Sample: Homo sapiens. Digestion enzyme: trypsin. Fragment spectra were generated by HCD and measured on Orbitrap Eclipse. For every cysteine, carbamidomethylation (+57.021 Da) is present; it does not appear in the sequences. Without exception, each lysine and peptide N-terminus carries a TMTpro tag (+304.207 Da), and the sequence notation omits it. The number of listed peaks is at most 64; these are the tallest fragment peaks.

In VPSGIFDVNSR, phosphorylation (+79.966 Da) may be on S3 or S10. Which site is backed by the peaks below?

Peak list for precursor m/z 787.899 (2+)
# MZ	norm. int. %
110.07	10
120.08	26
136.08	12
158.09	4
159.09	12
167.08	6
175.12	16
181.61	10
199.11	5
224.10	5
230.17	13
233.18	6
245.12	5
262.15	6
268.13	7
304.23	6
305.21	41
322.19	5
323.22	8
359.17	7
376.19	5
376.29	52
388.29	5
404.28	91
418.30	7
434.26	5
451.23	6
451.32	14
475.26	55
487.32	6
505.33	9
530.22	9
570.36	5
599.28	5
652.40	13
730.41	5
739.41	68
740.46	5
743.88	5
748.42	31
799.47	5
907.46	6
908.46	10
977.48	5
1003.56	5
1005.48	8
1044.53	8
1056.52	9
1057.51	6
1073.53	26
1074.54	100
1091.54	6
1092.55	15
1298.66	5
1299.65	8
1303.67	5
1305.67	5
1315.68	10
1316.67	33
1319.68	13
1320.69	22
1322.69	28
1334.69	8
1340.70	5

What is seen for y(2) at 262.15, y(4) at 475.26 and y(8) at 907.46 fits S3 and does not fit S10. The modification sits at S3, so the peptide is VPS[+79.9663]GIFDVNSR.

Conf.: 99%
Fragment assignments: 175.12 is y(1), 262.15 is y(2), 376.19 is y(3), 475.26 is y(4), 907.46 is y(8), 404.28 is b(1), 158.09 is y(1)-NH3, 245.12 is y(2)-NH3, 359.17 is y(3)-NH3, 1073.53 is y(10)-H3PO4, 570.36 is b(3)-H3PO4, 740.46 is b(5)-H3PO4, 376.29 is a(1), 120.08 is imm F, 305.21 is cleaved tag